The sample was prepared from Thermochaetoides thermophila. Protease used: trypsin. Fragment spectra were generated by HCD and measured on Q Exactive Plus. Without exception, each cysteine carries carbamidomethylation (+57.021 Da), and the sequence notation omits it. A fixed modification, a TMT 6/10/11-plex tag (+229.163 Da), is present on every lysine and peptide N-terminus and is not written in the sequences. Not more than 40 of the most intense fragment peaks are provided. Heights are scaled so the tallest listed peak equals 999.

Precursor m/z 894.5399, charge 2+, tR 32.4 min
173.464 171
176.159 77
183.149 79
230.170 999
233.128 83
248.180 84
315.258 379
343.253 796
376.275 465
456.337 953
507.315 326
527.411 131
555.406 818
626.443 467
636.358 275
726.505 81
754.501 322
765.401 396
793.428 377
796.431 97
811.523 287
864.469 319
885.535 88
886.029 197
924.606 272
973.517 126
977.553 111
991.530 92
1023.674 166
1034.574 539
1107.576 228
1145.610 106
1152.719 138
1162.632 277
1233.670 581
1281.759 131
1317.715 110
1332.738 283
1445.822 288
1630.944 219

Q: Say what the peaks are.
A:
376.28,y1
507.32,y2
636.36,y3
765.40,y4
864.47,y5
977.55,y6
1034.57,y7
1162.63,y8
1233.67,y9
1332.74,y10
1445.82,y11
343.25,b1
456.34,b2
555.41,b3
626.44,b4
754.50,b5
811.52,b6
924.61,b7
1023.67,b8
1152.72,b9
1281.76,b10
1145.61,y8-NH3
315.26,a1
527.41,a3
726.51,a5
885.54,p-H2O^2
886.03,p-NH3^2
230.17,cleaved tag

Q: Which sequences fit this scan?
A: ILVAQGLVEEMK - 0.99

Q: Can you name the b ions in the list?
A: b1, b2, b3, b4, b5, b6, b7, b8, b9 and b10.

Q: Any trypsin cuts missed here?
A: No missed sites.

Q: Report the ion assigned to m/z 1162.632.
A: The ion y8 gives the peak at m/z 1162.632; it corresponds to the last 8 residues (QGLVEEMK), charge 1+.

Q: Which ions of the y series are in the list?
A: y1, y2, y3, y4, y5, y6, y7, y8, y9, y10 and y11.